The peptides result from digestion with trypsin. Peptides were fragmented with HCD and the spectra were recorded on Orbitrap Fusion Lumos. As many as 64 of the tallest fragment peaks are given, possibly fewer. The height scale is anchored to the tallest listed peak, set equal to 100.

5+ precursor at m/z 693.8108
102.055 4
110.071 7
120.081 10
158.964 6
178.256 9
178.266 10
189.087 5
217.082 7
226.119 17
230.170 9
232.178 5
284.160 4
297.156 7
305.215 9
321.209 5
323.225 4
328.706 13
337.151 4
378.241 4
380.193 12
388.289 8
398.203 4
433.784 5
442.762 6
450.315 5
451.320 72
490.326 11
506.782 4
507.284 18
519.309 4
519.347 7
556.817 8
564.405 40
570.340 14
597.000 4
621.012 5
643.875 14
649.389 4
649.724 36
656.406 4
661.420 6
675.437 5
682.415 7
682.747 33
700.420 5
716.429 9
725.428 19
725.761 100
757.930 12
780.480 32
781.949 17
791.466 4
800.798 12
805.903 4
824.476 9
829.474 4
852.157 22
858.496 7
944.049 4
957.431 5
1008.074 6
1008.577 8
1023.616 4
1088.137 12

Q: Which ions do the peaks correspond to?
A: 451.320 y1, 564.405 y2, 780.480 y4, 829.474 y16(3+), 433.784 b2(2+), 490.326 b3(2+), 570.340 b4(2+), 643.875 b5(2+), 700.420 b6(2+), 757.930 b7(2+), 649.724 b8(3+), 1023.616 b9(2+), 682.747 b9(3+), 1088.137 b10(2+), 725.761 b10(3+), 800.798 b12(3+), 824.476 b13(3+), 675.437 y3-18, 189.087 SE-28 internal, 217.082 SE internal, 226.119 PQ internal, 297.156 PQA internal, 398.203 PQAT internal, 661.420 LDK[+304.2071] internal, 102.055 imm. E, 120.081 imm. F, 305.215 whole tag

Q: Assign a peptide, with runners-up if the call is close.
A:
  [+304.2071]-EK[+304.2071]LC[+57.0215]FLDK[+304.2071]VEPQATISEIK[+304.2071]: 99%